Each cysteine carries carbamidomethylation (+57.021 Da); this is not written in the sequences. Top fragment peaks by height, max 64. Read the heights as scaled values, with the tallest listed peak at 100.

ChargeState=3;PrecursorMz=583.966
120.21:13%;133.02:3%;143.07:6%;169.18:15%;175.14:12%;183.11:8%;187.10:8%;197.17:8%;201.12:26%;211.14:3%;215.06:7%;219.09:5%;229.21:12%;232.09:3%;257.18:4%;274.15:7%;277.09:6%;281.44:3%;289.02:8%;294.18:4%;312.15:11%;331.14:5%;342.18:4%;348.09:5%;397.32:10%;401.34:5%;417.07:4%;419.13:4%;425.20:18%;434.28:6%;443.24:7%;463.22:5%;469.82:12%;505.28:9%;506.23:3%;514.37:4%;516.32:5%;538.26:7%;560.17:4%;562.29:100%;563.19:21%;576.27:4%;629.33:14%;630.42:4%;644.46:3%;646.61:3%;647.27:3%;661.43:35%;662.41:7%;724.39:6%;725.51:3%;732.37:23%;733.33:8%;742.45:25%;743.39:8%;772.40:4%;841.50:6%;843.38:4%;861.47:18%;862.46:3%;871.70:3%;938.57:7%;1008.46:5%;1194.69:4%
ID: EVTIIDAFEAVGACVR - secure
Calculated monoisotopic mass: 1748.8767 Da
Intensity explained: 66%
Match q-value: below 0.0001
Source protein: Dihydroxy-acid dehydratase (ilvD, I7FCR6)
Organism: Mycolicibacterium smegmatis
Ion assignments:
* 175.14 = y1
* 274.15 = y2
* 434.28 = y3
* 505.28 = y4
* 562.29 = y5
* 661.43 = y6
* 732.37 = y7
* 861.47 = y8
* 1008.46 = y9
* 1194.69 = y11
* 229.21 = b2
* 443.24 = b4
* 742.45 = b7
* 257.18 = y2-NH3
* 211.14 = b2-H2O
* 312.15 = b3-H2O
* 425.20 = b4-H2O
* 538.26 = b5-H2O
* 724.39 = b7-H2O
* 201.12 = a2
* 120.21 = Imm-F
* 506.23 = y4 13C
* 563.19 = y5 13C
* 662.41 = y6 13C
* 725.51 = b7-H2O 13C
* 733.33 = y7 13C
* 743.39 = b7 13C
* 862.46 = y8 13C

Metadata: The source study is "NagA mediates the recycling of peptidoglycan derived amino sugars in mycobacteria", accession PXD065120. Taxon: Mycolicibacterium smegmatis. Protease used: trypsin. The mass spectrometer was Orbitrap Fusion. Fragment tolerance: 0.5 m/z.